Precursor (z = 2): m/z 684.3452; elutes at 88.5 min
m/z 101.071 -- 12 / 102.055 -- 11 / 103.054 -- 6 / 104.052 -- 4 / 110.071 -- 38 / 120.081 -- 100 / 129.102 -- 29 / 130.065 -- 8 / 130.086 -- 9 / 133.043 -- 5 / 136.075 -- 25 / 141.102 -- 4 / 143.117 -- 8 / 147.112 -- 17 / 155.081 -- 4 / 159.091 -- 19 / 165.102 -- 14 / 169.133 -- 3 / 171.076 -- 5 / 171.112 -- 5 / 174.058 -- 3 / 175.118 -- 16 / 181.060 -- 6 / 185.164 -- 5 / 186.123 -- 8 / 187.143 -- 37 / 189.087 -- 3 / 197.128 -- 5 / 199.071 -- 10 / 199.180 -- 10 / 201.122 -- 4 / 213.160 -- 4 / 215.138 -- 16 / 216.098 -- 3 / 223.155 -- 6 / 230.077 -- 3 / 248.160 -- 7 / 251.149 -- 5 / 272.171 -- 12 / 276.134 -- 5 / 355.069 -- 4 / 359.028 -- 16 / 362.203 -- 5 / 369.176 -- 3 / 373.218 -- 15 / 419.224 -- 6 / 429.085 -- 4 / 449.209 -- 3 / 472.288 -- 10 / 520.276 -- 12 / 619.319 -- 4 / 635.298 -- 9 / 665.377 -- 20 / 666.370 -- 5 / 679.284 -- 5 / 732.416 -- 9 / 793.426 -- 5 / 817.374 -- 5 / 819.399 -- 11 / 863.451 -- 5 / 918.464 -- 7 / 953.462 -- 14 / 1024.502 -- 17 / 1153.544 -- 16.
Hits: {"TLEAC[Carbamidomethyl]QPFFVR": "secure"}
Calculated mass: 1366.6704 Da; Backbone bonds with an ion: 6 of 10; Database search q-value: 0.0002; Protein: MYO7A (MEDL_20676, A0A8S3RCS0); Taxon: Mytilus edulis; Stretches of unproven order: T1-L2, P7-V10
Labelled peaks:
| m/z | ion |
|---|---|
| 175.118 | y1 +R |
| 665.377 | y5 |
| 793.426 | y6 +Q |
| 953.462 | y7 +C[Carbamidomethyl] |
| 1024.502 | y8 +A |
| 1153.544 | y9 +E |
| 215.138 | b2 +TL |
| 197.128 | b2-18 |
| 187.143 | a2 |
| 101.071 | imm. Q |
| 102.055 | imm. E |
| 120.081 | imm. F |
| 133.043 | imm. C(cam) |

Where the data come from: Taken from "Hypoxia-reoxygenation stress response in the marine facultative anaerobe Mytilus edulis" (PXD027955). The material is from Mytilus edulis. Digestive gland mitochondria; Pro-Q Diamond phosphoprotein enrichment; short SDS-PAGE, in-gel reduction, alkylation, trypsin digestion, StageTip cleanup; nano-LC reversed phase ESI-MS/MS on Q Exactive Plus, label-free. Sample conditions: material: digestive gland mitochondria; extract: phosphoprotein enrichment; treatment: hypoxia-reoxygenation (10 min anoxia, 15 min reoxygenation). The proteins were cleaved with trypsin.